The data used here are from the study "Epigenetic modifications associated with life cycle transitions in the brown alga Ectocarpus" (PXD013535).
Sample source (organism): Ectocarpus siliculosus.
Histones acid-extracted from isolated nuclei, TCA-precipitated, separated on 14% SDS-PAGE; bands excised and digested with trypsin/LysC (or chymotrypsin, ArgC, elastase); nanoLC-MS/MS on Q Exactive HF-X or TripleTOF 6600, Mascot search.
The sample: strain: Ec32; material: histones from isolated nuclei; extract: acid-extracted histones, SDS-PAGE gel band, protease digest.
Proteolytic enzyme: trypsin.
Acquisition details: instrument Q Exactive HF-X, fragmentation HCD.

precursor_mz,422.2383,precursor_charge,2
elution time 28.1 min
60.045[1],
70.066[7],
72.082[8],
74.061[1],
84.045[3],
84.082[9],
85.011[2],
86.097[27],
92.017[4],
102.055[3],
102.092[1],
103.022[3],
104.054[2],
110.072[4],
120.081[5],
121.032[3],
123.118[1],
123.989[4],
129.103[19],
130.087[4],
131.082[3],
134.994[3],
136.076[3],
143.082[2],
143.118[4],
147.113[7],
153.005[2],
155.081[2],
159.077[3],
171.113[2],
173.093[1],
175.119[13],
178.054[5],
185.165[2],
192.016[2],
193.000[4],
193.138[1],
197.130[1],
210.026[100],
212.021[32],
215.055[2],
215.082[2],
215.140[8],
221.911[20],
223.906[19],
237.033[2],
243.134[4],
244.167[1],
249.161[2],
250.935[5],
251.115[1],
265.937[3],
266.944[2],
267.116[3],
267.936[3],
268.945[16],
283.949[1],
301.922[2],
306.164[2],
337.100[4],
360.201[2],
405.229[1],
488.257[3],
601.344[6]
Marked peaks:
y1 +R 175.119
y3 +NA 360.201
y4 +Q 488.257
y5 +L 601.344
b2 +LE 243.134
a2 215.140
imm E-H2O 84.045
imm L/I 86.097
imm E 102.055
Top hit: LELQNAR (0.40) / LEIQNAR (0.40) / EILQQGR (0.05) / none of these (0.15)
Precursor neutral mass: 842.462 Da